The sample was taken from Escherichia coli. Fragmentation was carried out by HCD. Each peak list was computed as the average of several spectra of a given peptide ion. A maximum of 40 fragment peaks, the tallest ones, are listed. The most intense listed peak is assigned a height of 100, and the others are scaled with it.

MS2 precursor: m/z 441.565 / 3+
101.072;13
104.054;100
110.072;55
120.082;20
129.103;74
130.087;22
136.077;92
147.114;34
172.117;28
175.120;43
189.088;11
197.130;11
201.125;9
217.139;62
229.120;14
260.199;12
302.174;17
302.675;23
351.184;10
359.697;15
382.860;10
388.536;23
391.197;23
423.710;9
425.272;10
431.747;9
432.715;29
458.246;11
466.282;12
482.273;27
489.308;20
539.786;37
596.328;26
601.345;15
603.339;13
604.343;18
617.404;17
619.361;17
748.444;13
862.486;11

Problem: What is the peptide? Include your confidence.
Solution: MLDTNMKTQLK
Confidence: confident
Alternative assignments: -

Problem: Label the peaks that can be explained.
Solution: {"147.114": "y1", "260.199": "y2", "489.308": "y4", "617.404": "y5", "748.444": "y6", "862.486": "y7", "431.747": "y7(2+)", "482.273": "y8(2+)", "539.786": "y9(2+)", "596.328": "y10(2+)", "129.103": "y1-H2O", "130.087": "y1-NH3", "217.139": "a2", "101.072": "Imm-Q", "104.054": "Imm-M"}

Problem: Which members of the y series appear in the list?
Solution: y1, y2, y4, y5, y6, y7, y8, y9 and y10.

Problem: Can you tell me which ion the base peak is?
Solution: mz=104.054; ion=Imm-M; description=the immonium ion of methionine